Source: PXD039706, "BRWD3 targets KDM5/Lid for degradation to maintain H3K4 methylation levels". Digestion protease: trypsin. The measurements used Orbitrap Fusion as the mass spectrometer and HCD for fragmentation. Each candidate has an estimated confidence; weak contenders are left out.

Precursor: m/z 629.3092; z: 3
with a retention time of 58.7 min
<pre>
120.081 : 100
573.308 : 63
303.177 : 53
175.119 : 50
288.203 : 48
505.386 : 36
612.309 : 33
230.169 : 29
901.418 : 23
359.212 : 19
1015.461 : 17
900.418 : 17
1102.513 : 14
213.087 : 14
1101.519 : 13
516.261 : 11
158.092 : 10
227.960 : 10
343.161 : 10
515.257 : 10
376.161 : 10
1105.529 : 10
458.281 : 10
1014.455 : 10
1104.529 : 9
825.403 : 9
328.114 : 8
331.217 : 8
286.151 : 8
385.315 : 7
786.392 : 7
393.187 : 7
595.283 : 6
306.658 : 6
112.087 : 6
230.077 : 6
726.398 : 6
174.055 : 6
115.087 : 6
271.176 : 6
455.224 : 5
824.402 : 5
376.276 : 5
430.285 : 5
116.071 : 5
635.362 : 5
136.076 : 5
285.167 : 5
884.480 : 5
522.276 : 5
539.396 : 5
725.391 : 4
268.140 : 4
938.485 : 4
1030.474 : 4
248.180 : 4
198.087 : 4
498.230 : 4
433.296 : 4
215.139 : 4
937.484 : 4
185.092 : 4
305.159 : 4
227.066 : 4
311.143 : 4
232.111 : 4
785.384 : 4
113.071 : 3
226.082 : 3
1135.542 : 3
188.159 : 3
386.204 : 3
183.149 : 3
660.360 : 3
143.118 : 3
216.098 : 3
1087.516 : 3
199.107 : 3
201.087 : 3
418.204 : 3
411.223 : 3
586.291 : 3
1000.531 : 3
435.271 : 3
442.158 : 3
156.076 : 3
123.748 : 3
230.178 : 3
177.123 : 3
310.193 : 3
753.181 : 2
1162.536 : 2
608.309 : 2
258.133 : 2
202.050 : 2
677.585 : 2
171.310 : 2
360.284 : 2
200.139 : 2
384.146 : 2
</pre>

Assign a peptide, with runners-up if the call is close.
[TMT6plex]-EVDPDDNFLPPDQR (prob. 0.99)

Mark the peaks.
y1 175.119 | y2 303.177 | y3 418.204 | y4 515.257 | y4++ 258.133 | y5 612.309 | y5++ 306.658 | y6 725.391 | b1 359.212 | b2 458.281 | b3 573.308 | b5 785.384 | b6 900.418 | b7 1014.455 | y1-NH3 158.092 | y2-H2O 285.167 | y2-NH3 286.151 | y4-NH3 498.230 | y5-NH3 595.283 | a1 331.217 | a2 430.285 | DP-CO internal 185.092 | DP internal 213.087 | DN internal 230.077 | DPD internal 328.114 | PDDN internal 442.158 | immonium R-NH3 112.087 | immonium F 120.081 | cleaved tag 230.169

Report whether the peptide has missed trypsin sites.
None present.

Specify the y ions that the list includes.
y1, y2, y3, y4, y5 and y6.